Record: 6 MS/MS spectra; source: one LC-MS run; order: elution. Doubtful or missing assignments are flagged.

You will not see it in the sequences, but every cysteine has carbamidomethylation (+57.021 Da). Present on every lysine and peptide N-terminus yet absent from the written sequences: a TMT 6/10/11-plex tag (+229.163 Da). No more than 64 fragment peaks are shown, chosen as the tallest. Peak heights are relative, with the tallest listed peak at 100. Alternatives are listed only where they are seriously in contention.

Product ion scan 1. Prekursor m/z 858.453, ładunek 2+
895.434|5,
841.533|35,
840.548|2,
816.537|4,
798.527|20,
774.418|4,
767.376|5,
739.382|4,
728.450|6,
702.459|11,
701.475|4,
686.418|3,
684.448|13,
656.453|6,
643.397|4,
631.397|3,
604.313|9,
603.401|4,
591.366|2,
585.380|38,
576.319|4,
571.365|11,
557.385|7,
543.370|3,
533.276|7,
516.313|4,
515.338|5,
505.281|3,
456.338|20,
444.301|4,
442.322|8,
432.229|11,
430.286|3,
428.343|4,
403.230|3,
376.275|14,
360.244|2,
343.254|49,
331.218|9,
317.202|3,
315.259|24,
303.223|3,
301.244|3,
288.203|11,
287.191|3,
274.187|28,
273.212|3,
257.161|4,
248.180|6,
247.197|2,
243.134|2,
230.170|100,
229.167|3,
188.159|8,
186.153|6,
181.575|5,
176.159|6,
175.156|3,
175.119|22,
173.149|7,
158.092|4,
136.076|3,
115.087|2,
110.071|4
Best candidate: SDTAYQW[+31.9898]NLK (prob. 40%)
Observed mass: 1714.891 Da
Peak identities:
895.434|5 <b6>,
841.533|35 <?>,
840.548|2 <?>,
816.537|4 <?>,
798.527|20 <?>,
774.418|4 <?>,
767.376|5 <b5>,
739.382|4 <a5>,
728.450|6 <?>,
702.459|11 <?>,
701.475|4 <?>,
686.418|3 <?>,
684.448|13 <?>,
656.453|6 <?>,
643.397|4 <?>,
631.397|3 <?>,
604.313|9 <b4>,
603.401|4 <y3>,
591.366|2 <?>,
585.380|38 <?>,
576.319|4 <a4>,
571.365|11 <?>,
557.385|7 <?>,
543.370|3 <?>,
533.276|7 <b3>,
516.313|4 <?>,
515.338|5 <?>,
505.281|3 <a3>,
456.338|20 <?>,
444.301|4 <?>,
442.322|8 <?>,
432.229|11 <b2>,
430.286|3 <?>,
428.343|4 <?>,
403.230|3 <?>,
376.275|14 <y1>,
360.244|2 <?>,
343.254|49 <?>,
331.218|9 <?>,
317.202|3 <b1>,
315.259|24 <?>,
303.223|3 <?>,
301.244|3 <?>,
288.203|11 <?>,
287.191|3 <?>,
274.187|28 <?>,
273.212|3 <?>,
257.161|4 <?>,
248.180|6 <?>,
247.197|2 <?>,
243.134|2 <?>,
230.170|100 <whole tag>,
229.167|3 <?>,
188.159|8 <?>,
186.153|6 <?>,
181.575|5 <?>,
176.159|6 <?>,
175.156|3 <?>,
175.119|22 <?>,
173.149|7 <?>,
158.092|4 <?>,
136.076|3 <imm Y>,
115.087|2 <?>,
110.071|4 <?>

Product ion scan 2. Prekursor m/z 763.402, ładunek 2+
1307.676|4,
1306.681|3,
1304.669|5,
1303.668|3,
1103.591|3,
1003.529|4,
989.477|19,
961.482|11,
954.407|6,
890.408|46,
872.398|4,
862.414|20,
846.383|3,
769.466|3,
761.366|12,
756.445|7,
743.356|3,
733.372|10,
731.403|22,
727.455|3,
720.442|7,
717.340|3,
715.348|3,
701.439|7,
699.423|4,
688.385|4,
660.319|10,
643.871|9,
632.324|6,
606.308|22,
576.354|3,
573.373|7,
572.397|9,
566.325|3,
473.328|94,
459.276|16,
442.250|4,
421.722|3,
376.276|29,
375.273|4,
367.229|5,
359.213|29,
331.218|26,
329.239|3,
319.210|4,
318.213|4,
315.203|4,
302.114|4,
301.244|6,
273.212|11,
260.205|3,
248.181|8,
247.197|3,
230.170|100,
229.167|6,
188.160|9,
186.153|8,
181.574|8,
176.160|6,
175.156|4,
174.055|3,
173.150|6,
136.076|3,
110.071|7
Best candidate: EM[+15.9949]W[+31.9898]TEVPK (prob. 90%)
Observed mass: 1524.789 Da
Peak identities:
1307.676|4 <?>,
1306.681|3 <?>,
1304.669|5 <?>,
1303.668|3 <?>,
1103.591|3 <y7-CH4SO>,
1003.529|4 <y6-NH3>,
989.477|19 <b6-CH4SO>,
961.482|11 <?>,
954.407|6 <b5>,
890.408|46 <b5-CH4SO>,
872.398|4 <?>,
862.414|20 <?>,
846.383|3 <?>,
769.466|3 <?>,
761.366|12 <b4-CH4SO>,
756.445|7 <?>,
743.356|3 <?>,
733.372|10 <?>,
731.403|22 <p-CH4SO 2+>,
727.455|3 <?>,
720.442|7 <?>,
717.340|3 <?>,
715.348|3 <?>,
701.439|7 <y4>,
699.423|4 <?>,
688.385|4 <?>,
660.319|10 <b3-CH4SO>,
643.871|9 <?>,
632.324|6 <?>,
606.308|22 <?>,
576.354|3 <?>,
573.373|7 <?>,
572.397|9 <y3>,
566.325|3 <?>,
473.328|94 <y2>,
459.276|16 <?>,
442.250|4 <b2-CH4SO>,
421.722|3 <?>,
376.276|29 <y1>,
375.273|4 <?>,
367.229|5 <?>,
359.213|29 <b1>,
331.218|26 <a1>,
329.239|3 <?>,
319.210|4 <?>,
318.213|4 <?>,
315.203|4 <?>,
302.114|4 <?>,
301.244|6 <?>,
273.212|11 <?>,
260.205|3 <?>,
248.181|8 <?>,
247.197|3 <?>,
230.170|100 <whole tag>,
229.167|6 <?>,
188.160|9 <?>,
186.153|8 <?>,
181.574|8 <?>,
176.160|6 <?>,
175.156|4 <?>,
174.055|3 <?>,
173.150|6 <?>,
136.076|3 <?>,
110.071|7 <?>

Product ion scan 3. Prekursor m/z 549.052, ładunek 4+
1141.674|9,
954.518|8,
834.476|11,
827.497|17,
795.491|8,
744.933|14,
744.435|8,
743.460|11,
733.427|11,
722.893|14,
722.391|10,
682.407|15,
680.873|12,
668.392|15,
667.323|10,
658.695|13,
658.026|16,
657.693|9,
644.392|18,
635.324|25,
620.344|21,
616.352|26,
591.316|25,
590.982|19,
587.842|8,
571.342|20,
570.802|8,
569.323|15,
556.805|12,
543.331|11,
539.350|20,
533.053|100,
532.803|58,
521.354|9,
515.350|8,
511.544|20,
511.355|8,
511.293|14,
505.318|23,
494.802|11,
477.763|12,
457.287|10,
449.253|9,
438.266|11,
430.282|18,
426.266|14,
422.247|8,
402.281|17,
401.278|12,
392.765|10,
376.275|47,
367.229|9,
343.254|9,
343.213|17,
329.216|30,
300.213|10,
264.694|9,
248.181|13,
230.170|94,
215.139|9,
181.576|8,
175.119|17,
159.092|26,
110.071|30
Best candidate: RGLEM[+15.9949]EGWEVVERK as its M+1 isotope (prob. 99%)
Observed mass: 2192.179 Da (M+1 peak)
Peak identities:
1141.674|9 <?>,
954.518|8 <b7-CH4SO>,
834.476|11 <?>,
827.497|17 <?>,
795.491|8 <?>,
744.933|14 <?>,
744.435|8 <?>,
743.460|11 <y4-NH3>,
733.427|11 <?>,
722.893|14 <?>,
722.391|10 <?>,
682.407|15 <?>,
680.873|12 <y9 2+>,
668.392|15 <b4-NH3>,
667.323|10 <b9 2+>,
658.695|13 <?>,
658.026|16 <?>,
657.693|9 <?>,
644.392|18 <y3-NH3>,
635.324|25 <?>,
620.344|21 <?>,
616.352|26 <y8 2+>,
591.316|25 <?>,
590.982|19 <?>,
587.842|8 <y7 2+>,
571.342|20 <?>,
570.802|8 <?>,
569.323|15 <?>,
556.805|12 <?>,
543.331|11 <?>,
539.350|20 <b3-NH3>,
533.053|100 <p-CH4SO 4+ 13C>,
532.803|58 <p-CH4SO 4+>,
521.354|9 <?>,
515.350|8 <y2-NH3>,
511.544|20 <?>,
511.355|8 <?>,
511.293|14 <?>,
505.318|23 <?>,
494.802|11 <y6 2+>,
477.763|12 <?>,
457.287|10 <?>,
449.253|9 <?>,
438.266|11 <?>,
430.282|18 <y5 2+>,
426.266|14 <b2-NH3>,
422.247|8 <?>,
402.281|17 <?>,
401.278|12 <?>,
392.765|10 <?>,
376.275|47 <y1>,
367.229|9 <?>,
343.254|9 <?>,
343.213|17 <b4 2+>,
329.216|30 <?>,
300.213|10 <?>,
264.694|9 <?>,
248.181|13 <?>,
230.170|94 <whole tag>,
215.139|9 <?>,
181.576|8 <?>,
175.119|17 <?>,
159.092|26 <imm W>,
110.071|30 <?>

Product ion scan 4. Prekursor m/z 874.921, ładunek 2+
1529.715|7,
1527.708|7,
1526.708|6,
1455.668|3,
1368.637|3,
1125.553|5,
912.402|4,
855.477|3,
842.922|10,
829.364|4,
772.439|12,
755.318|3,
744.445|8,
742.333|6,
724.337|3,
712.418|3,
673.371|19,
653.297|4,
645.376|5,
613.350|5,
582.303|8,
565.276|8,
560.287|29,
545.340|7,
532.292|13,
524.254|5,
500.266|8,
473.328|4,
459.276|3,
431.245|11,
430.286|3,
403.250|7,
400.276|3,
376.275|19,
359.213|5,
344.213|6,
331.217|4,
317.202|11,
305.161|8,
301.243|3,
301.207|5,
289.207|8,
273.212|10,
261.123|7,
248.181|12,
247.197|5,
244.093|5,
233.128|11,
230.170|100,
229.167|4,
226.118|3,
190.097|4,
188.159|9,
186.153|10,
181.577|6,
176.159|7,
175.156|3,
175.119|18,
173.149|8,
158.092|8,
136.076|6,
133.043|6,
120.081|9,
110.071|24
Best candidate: SNELVM[+15.9949]SCPYFR as its M+1 isotope (prob. 99%)
Observed mass: 1747.827 Da (M+1 peak)
Peak identities:
1529.715|7 <?>,
1527.708|7 <?>,
1526.708|6 <?>,
1455.668|3 <?>,
1368.637|3 <?>,
1125.553|5 <?>,
912.402|4 <y7-CH4SO>,
855.477|3 <b6-CH4SO>,
842.922|10 <?>,
829.364|4 <y6>,
772.439|12 <b5>,
755.318|3 <?>,
744.445|8 <a5>,
742.333|6 <y5>,
724.337|3 <?>,
712.418|3 <?>,
673.371|19 <b4>,
653.297|4 <?>,
645.376|5 <a4>,
613.350|5 <?>,
582.303|8 <y4>,
565.276|8 <y4-NH3>,
560.287|29 <b3>,
545.340|7 <?>,
532.292|13 <a3>,
524.254|5 <?>,
500.266|8 <?>,
473.328|4 <?>,
459.276|3 <?>,
431.245|11 <b2>,
430.286|3 <?>,
403.250|7 <a2>,
400.276|3 <?>,
376.275|19 <?>,
359.213|5 <?>,
344.213|6 <?>,
331.217|4 <?>,
317.202|11 <b1>,
305.161|8 <y2-NH3>,
301.243|3 <?>,
301.207|5 <?>,
289.207|8 <a1>,
273.212|10 <?>,
261.123|7 <?>,
248.181|12 <?>,
247.197|5 <?>,
244.093|5 <?>,
233.128|11 <?>,
230.170|100 <whole tag>,
229.167|4 <?>,
226.118|3 <?>,
190.097|4 <?>,
188.159|9 <?>,
186.153|10 <?>,
181.577|6 <?>,
176.159|7 <?>,
175.156|3 <?>,
175.119|18 <y1>,
173.149|8 <?>,
158.092|8 <y1-NH3>,
136.076|6 <imm Y>,
133.043|6 <imm C(cam)>,
120.081|9 <imm F>,
110.071|24 <?>

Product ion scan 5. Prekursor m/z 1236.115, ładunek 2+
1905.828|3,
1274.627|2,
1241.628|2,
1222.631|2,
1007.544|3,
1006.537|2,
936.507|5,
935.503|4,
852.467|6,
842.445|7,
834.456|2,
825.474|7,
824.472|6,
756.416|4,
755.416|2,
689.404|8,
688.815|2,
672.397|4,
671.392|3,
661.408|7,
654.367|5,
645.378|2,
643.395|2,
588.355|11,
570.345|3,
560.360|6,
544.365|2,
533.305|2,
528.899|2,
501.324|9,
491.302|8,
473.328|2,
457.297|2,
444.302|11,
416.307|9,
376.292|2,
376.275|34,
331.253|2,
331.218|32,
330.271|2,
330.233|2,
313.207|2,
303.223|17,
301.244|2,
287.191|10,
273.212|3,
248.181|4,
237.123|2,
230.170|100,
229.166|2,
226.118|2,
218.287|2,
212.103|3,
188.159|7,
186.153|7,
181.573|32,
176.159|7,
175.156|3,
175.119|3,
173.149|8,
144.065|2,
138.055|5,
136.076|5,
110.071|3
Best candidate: TIGSTYM[+15.9949]AASGLNDSTYDK as its M+2 isotope (prob. 99%)
Observed mass: 2470.215 Da (M+2 peak)
Peak identities:
1905.828|3 <?>,
1274.627|2 <?>,
1241.628|2 <y9>,
1222.631|2 <?>,
1007.544|3 <b8-CH4SO 13C>,
1006.537|2 <b8-CH4SO>,
936.507|5 <b7-CH4SO 13C>,
935.503|4 <b7-CH4SO>,
852.467|6 <b6>,
842.445|7 <y5>,
834.456|2 <b6-H2O>,
825.474|7 <a6 13C>,
824.472|6 <a6>,
756.416|4 <y4 13C>,
755.416|2 <y4>,
689.404|8 <b5>,
688.815|2 <?>,
672.397|4 <b5-H2O 13C>,
671.392|3 <b5-H2O>,
661.408|7 <a5>,
654.367|5 <y3>,
645.378|2 <?>,
643.395|2 <?>,
588.355|11 <b4>,
570.345|3 <b4-H2O>,
560.360|6 <a4>,
544.365|2 <?>,
533.305|2 <?>,
528.899|2 <?>,
501.324|9 <b3>,
491.302|8 <y2>,
473.328|2 <a3>,
457.297|2 <?>,
444.302|11 <b2>,
416.307|9 <a2>,
376.292|2 <?>,
376.275|34 <y1>,
331.253|2 <?>,
331.218|32 <b1>,
330.271|2 <?>,
330.233|2 <?>,
313.207|2 <?>,
303.223|17 <a1>,
301.244|2 <?>,
287.191|10 <?>,
273.212|3 <?>,
248.181|4 <?>,
237.123|2 <?>,
230.170|100 <whole tag>,
229.166|2 <?>,
226.118|2 <?>,
218.287|2 <?>,
212.103|3 <?>,
188.159|7 <?>,
186.153|7 <?>,
181.573|32 <?>,
176.159|7 <?>,
175.156|3 <?>,
175.119|3 <?>,
173.149|8 <?>,
144.065|2 <?>,
138.055|5 <?>,
136.076|5 <imm Y>,
110.071|3 <?>

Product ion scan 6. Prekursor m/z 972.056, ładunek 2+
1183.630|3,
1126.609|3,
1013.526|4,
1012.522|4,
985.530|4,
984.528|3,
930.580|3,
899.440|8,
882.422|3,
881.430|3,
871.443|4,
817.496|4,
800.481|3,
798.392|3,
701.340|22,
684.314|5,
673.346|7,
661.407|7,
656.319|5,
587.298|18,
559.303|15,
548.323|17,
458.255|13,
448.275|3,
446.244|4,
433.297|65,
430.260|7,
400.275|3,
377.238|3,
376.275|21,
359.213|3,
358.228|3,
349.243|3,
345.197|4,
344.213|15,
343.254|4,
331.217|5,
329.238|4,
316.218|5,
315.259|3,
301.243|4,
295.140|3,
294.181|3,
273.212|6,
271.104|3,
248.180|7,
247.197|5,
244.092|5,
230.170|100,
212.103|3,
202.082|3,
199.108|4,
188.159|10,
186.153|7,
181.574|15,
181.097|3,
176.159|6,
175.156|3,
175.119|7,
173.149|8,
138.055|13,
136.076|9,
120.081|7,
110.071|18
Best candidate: NNENPTLLGVLN[+0.9840]GK as its M+1 isotope (prob. 90%)
Observed mass: 1942.097 Da (M+1 peak)
Peak identities:
1183.630|3 <?>,
1126.609|3 <?>,
1013.526|4 <b7 13C>,
1012.522|4 <b7>,
985.530|4 <a7 13C>,
984.528|3 <a7>,
930.580|3 <y7>,
899.440|8 <b6>,
882.422|3 <b6-NH3>,
881.430|3 <b6-H2O>,
871.443|4 <a6>,
817.496|4 <y6>,
800.481|3 <?>,
798.392|3 <b5>,
701.340|22 <b4>,
684.314|5 <b4-NH3>,
673.346|7 <a4>,
661.407|7 <y4>,
656.319|5 <?>,
587.298|18 <b3>,
559.303|15 <a3>,
548.323|17 <y3>,
458.255|13 <b2>,
448.275|3 <?>,
446.244|4 <?>,
433.297|65 <y2>,
430.260|7 <a2>,
400.275|3 <?>,
377.238|3 <?>,
376.275|21 <y1>,
359.213|3 <?>,
358.228|3 <?>,
349.243|3 <?>,
345.197|4 <?>,
344.213|15 <b1>,
343.254|4 <?>,
331.217|5 <?>,
329.238|4 <?>,
316.218|5 <a1>,
315.259|3 <?>,
301.243|4 <?>,
295.140|3 <?>,
294.181|3 <?>,
273.212|6 <?>,
271.104|3 <?>,
248.180|7 <?>,
247.197|5 <?>,
244.092|5 <NE internal>,
230.170|100 <whole tag>,
212.103|3 <NP internal>,
202.082|3 <?>,
199.108|4 <PT internal>,
188.159|10 <?>,
186.153|7 <?>,
181.574|15 <?>,
181.097|3 <PT-H2O internal>,
176.159|6 <?>,
175.156|3 <?>,
175.119|7 <?>,
173.149|8 <?>,
138.055|13 <?>,
136.076|9 <?>,
120.081|7 <?>,
110.071|18 <?>

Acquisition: The specimen is from Mus musculus. Proteolysis: trypsin. Instrument: Orbitrap Eclipse, HCD.